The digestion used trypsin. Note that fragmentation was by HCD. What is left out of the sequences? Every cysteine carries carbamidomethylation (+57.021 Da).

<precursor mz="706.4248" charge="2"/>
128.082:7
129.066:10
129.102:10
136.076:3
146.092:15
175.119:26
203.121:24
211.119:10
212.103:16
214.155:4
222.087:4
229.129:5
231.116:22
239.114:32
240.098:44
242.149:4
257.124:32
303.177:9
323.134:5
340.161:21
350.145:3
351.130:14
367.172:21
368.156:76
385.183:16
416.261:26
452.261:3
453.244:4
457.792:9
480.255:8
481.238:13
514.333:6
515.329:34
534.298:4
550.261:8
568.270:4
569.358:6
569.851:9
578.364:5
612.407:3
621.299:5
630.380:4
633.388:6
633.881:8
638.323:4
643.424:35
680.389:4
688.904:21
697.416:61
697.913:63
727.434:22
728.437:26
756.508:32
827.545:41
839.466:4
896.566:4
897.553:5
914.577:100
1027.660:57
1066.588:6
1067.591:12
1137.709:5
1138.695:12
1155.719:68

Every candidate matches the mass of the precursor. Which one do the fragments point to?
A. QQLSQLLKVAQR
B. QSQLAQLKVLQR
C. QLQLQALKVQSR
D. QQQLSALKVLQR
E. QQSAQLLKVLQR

(D)

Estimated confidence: 0.99
Peaks accounted for: y8 914.58, b3-NH3 368.16, y10 1155.72, prec-NH3^2+ 697.91, prec-H2O^2+ 697.42, y9 1027.66, b2-NH3 240.10, y7 827.55, y5 643.42, y4 515.33, b2-H2O 239.11, b2 257.12, y6 756.51, y1 175.12, y3 416.26, b3-H2O 367.17, b3 385.18, b4-NH3 481.24, y10-NH3 1138.70, y10-NH3^2+ 569.85, y2 303.18, y8^2+ 457.79, b4-H2O 480.26, y11-NH3^2+ 633.88, y9^2+ 514.33, y11-H2O^2+ 633.39, y10-H2O^2+ 569.36, y10^2+ 578.36, a2 229.13, y8-NH3 897.55, y10-H2O 1137.71, internal QL 242.15, y8-H2O 896.57, internal QL-CO 214.16, b5-NH3 568.27, b6-H2O 638.32